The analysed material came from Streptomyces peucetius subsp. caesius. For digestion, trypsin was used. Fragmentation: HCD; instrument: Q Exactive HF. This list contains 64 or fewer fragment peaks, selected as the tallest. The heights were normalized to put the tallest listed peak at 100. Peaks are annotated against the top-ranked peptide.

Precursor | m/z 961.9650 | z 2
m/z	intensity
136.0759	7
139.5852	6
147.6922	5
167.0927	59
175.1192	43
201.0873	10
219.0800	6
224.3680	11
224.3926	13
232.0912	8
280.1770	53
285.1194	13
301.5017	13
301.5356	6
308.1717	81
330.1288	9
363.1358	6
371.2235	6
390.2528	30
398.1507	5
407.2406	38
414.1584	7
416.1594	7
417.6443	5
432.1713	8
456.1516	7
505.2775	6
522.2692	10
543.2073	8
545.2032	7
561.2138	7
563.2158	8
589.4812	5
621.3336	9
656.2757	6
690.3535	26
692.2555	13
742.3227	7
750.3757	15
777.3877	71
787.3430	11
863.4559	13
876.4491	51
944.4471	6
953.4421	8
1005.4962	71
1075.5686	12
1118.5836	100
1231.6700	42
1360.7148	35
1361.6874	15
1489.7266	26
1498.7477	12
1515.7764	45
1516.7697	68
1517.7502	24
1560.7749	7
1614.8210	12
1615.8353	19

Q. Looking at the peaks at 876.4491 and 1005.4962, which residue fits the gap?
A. Delta = 129.0471; match: glutamate (E) (residue mass 129.0426).

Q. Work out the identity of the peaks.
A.
y1 +R: 175.1192
y3 +SK: 390.2528
y4 +D: 505.2775
y6 +GQ: 690.3535
y7 +S: 777.3877
y8 +V: 876.4491
y9 +E: 1005.4962
y10 +L: 1118.5836
y11 +I: 1231.6700
y12 +E: 1360.7148
y14 +AE: 1560.7749
b2 +MS: 219.0800
b4 +GS: 363.1358
b6 +AE: 563.2158
b7 +E: 692.2555
b5-H2O: 416.1594
b6-H2O: 545.2032
b8-H2O: 787.3430
prec-NH3++: 953.4421
AE internal: 201.0873
SGS internal: 232.0912
AEE internal: 330.1288

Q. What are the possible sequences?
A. MSGSAEEILEVSGQDSKR, 0.99

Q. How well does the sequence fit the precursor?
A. The deviation from the calculated m/z of 961.9598 is +5.4 ppm.

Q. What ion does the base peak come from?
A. m/z 1118.5836 = y10; the last 10 residues (LEVSGQDSKR), charge 1+.

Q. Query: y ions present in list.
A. y1, y3, y4, y6, y7, y8, y9, y10, y11, y12 and y14.